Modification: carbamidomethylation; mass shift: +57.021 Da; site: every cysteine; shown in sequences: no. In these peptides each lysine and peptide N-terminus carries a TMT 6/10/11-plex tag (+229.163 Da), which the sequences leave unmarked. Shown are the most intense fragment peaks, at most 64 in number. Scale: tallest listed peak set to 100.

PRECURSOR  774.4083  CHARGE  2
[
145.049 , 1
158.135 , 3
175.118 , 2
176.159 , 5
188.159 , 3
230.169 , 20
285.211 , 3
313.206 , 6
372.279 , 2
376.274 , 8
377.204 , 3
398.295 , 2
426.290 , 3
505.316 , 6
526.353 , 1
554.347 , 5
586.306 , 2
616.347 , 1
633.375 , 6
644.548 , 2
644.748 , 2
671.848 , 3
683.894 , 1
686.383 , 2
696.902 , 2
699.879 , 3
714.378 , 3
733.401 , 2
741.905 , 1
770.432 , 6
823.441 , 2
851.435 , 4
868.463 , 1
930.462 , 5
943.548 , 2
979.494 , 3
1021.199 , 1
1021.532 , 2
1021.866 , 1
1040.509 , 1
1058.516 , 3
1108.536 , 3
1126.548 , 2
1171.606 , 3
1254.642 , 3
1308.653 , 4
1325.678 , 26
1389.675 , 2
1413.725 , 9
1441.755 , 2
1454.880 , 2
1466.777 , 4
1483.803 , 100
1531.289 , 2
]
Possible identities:
#1 M(+15.99)LQCHQEK 0.90
Formula: C59[13C]8H112N16[15N]2O19S2 | Calculated monoisotopic mass: 1546.8002 Da | Precursor error: +1.2 ppm | Bond coverage: 7 of 7 | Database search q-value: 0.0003 | Protein: Uncharacterized protein (NEMVEDRAFT_v1g240988, A7RVK1) | Observed mass: 1546.802 Da | Order not shown by the fragments: none
Ions assigned: 230.169 = tag ion, 376.274 = y1, 770.432 = y4, 633.375 = y3, 505.316 = y2, 554.347 = b3-CH4SO, 930.462 = y5, 851.435 = b5-CH4SO, 426.290 = b2-CH4SO, 714.378 = b4-CH4SO, 377.204 = b1, 1108.536 = b7-CH4SO, 1171.606 = y7, 979.494 = b6-CH4SO, 1058.516 = y6, 586.306 = y7 2+, 616.347 = y3-NH3, 1040.509 = y6-H2O

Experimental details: The sample derives from Nematostella vectensis. Proteins were proteolysed with trypsin. Which instrument? Q Exactive.